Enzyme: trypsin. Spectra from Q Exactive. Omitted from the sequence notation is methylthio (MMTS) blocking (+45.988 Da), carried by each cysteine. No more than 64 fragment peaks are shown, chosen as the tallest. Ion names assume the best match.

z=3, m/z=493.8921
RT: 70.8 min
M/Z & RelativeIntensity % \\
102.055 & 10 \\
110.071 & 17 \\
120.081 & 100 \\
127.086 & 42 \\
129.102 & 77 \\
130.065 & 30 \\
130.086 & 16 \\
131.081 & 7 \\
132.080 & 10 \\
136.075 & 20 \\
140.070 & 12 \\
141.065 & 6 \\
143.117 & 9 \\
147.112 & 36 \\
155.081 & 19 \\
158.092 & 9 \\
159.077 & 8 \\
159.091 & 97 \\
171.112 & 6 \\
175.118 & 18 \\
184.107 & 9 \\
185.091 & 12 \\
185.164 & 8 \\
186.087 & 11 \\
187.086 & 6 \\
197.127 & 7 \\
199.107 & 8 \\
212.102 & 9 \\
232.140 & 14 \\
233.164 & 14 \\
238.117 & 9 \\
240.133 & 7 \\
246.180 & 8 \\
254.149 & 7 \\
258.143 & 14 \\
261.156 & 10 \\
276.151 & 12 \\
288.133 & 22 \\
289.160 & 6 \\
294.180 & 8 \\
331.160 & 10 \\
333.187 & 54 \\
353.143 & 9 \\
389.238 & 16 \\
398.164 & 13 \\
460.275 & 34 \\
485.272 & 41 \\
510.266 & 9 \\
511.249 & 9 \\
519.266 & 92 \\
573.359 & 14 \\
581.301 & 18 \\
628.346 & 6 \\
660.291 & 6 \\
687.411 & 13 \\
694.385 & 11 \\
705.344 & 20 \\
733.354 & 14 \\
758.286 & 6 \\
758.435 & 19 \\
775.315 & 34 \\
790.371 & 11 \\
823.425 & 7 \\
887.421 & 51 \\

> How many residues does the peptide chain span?
It contains 12 residues.

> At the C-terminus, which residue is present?
R, that is, arginine.

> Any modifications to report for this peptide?
No.

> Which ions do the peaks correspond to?
y1 +R = 175.12, y2 +G = 232.14, y3 +T = 333.19, y4 +W = 519.27, y5 +W = 705.34, b3 +KSD = 331.16, b6 +SQN = 660.29, b7 +D = 775.32, y1-NH3 = 158.09, b2-NH3 = 199.11, b7-NH3 = 758.29, imm. W = 159.09

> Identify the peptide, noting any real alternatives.
KSDSQNDWWTGR
Probability: 99%
Lower-ranked matches: none close

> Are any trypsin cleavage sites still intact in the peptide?
1: after K1.